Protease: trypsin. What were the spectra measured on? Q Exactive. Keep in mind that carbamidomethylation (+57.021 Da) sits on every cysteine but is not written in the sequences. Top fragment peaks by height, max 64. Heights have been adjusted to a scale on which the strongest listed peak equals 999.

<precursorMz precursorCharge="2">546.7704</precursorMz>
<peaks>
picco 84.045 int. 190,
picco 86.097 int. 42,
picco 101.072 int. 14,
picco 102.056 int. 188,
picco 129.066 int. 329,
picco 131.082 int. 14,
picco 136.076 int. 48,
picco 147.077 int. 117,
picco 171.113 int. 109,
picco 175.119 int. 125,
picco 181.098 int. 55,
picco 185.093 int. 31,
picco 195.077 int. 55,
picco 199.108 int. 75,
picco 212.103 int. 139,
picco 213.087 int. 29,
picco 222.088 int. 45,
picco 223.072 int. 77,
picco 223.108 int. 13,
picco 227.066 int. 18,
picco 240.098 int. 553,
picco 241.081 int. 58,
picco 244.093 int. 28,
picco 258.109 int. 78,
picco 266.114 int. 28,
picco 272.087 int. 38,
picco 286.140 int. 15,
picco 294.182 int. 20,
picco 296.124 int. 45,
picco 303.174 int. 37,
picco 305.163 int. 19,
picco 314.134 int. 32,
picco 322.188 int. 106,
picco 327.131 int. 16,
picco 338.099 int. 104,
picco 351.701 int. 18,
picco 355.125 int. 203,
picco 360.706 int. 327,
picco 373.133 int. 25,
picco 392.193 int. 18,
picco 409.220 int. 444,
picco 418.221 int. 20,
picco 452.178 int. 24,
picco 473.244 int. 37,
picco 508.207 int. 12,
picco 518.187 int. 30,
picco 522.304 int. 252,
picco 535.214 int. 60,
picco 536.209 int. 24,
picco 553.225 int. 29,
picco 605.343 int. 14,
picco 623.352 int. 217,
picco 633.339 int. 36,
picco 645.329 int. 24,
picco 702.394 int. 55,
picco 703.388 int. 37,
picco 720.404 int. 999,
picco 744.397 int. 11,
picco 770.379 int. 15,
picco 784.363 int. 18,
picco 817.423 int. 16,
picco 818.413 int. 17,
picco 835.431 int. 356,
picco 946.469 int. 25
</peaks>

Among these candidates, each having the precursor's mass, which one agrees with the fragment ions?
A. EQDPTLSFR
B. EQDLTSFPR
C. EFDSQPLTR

Candidate A, EQDPTLSFR.

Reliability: 0.99
Identified fragments: 84.045 immonium E-18; 86.097 immonium L/I; 101.072 immonium Q; 102.056 a1; 171.113 internal PT-28; 175.119 y1; 181.098 internal PT-18; 185.093 internal DP-28; 199.108 internal PT; 213.087 internal DP; 240.098 b2-18; 241.081 b2-17; 244.093 internal QD; 258.109 b2; 296.124 internal DPT-18; 303.174 y5-18^2; 305.163 y2-17; 314.134 internal DPT; 322.188 y2; 351.701 y6-18^2; 355.125 b3-18; 360.706 y6^2; 373.133 b3; 392.193 y3-17; 409.220 y3; 418.221 y7^2; 452.178 b4-18; 473.244 y8-18^2; 522.304 y4; 553.225 b5-18; 605.343 y5-18; 623.352 y5; 702.394 y6-18; 703.388 y6-18+i; 720.404 y6; 817.423 y7-18; 835.431 y7; 946.469 y8-17